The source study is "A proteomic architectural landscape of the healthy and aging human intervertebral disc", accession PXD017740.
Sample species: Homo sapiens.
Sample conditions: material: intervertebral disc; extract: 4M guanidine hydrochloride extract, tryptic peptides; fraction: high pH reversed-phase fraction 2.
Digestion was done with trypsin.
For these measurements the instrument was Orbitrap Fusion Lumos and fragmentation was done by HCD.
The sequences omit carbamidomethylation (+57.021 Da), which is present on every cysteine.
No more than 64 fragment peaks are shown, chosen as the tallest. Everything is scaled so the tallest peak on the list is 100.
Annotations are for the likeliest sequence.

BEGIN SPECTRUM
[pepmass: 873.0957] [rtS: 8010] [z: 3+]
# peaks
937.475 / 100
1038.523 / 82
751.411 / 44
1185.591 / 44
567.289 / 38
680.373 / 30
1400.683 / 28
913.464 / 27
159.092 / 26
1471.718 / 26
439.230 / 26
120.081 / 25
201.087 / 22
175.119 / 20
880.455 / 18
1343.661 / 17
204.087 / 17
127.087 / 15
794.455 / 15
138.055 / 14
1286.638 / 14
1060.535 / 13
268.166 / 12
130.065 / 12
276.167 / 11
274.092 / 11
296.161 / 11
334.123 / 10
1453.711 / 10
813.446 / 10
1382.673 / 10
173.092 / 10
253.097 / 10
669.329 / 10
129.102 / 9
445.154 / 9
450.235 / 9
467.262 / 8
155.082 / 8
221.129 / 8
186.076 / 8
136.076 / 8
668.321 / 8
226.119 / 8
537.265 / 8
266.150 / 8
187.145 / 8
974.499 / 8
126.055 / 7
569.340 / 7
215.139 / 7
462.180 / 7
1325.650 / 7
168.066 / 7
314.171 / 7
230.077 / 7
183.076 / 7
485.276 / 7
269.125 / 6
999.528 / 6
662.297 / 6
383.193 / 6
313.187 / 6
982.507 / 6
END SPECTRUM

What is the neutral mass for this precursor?
2616.265 Da, the result of (m/z minus 1.00728) times 3.

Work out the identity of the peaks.
y1 +R at 175.119 | y2 +T at 276.167 | y3 +Y at 439.230 | y4 +Q at 567.289 | y5 +L at 680.373 | y6 +A at 751.411 | y7 +E at 880.455 | y8 +G at 937.475 | y9 +T at 1038.523 | y10 +F at 1185.591 | y11 +T at 1286.638 | y12 +G at 1343.661 | y13 +G at 1400.683 | y14 +A at 1471.718 | b2 +EA at 201.087 | b3 +I at 314.171 | b4 +K[+43.0058] at 485.276 | b7 +SLQ at 813.446 | b8 +W at 999.528 | y12-H2O at 1325.650 | y13-H2O at 1382.673 | y14-H2O at 1453.711 | b2-H2O at 183.076 | b3-H2O at 296.161 | b4-H2O at 467.262 | b8-NH3 at 982.507 | a2 at 173.092 | internal ALQ at 313.187 | internal WM[+15.9949] at 334.123 | internal QWM[+15.9949] at 462.180 | immonium F at 120.081 | immonium Y at 136.076 | immonium W at 159.092

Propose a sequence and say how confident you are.
EAIK[+43.0058]SLQWM[+15.9949]AGGTFTGEALQYTR
Estimated confidence: probable, 90%
Next best: nothing close

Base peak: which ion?
m/z 937.475 = y8; the last 8 residues (GEALQYTR), charge 1+.

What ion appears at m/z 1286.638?
That's y11 at m/z 1286.638, in other words the last 11 residues (TFTGEALQYTR), charge 1+.

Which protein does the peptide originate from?
Collagen alpha-1(VI) chain (COL6A1, P12109), residues 689 to 711.